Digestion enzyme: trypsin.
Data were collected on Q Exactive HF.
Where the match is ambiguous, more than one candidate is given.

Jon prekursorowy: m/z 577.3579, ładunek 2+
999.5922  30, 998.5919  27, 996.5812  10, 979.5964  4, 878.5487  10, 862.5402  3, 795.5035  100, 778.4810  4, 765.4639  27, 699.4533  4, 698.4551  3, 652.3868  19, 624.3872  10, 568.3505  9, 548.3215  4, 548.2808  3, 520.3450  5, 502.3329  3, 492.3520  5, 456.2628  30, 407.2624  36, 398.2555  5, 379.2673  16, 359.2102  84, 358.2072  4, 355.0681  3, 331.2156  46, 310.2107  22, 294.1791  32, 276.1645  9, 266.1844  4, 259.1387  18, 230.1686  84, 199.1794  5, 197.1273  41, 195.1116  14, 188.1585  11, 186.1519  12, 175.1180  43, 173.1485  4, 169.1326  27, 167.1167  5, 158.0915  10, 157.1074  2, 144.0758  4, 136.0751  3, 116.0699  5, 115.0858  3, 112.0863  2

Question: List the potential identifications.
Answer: [TMT6plex]-EPPVLITR
Confidence: high

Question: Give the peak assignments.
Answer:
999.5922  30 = none, 998.5919  27 = none, 996.5812  10 = none, 979.5964  4 = b7, 878.5487  10 = b6, 862.5402  3 = none, 795.5035  100 = y7, 778.4810  4 = y7-NH3, 765.4639  27 = b5, 699.4533  4 = none, 698.4551  3 = y6, 652.3868  19 = b4, 624.3872  10 = a4, 568.3505  9 = precursor-H2O++, 548.3215  4 = none, 548.2808  3 = none, 520.3450  5 = int. PPVLI, 502.3329  3 = y4, 492.3520  5 = none, 456.2628  30 = b2, 407.2624  36 = int. PPVL, 398.2555  5 = y7++, 379.2673  16 = none, 359.2102  84 = b1, 358.2072  4 = none, 355.0681  3 = none, 331.2156  46 = a1, 310.2107  22 = int. PVL, 294.1791  32 = int. PPV, 276.1645  9 = y2, 266.1844  4 = none, 259.1387  18 = y2-NH3, 230.1686  84 = tag ion, 199.1794  5 = none, 197.1273  41 = int. PV, 195.1116  14 = int. PP, 188.1585  11 = none, 186.1519  12 = none, 175.1180  43 = y1, 173.1485  4 = none, 169.1326  27 = int. PV-CO, 167.1167  5 = int. PP-CO, 158.0915  10 = y1-NH3, 157.1074  2 = y1-H2O, 144.0758  4 = none, 136.0751  3 = none, 116.0699  5 = none, 115.0858  3 = none, 112.0863  2 = imm R-NH3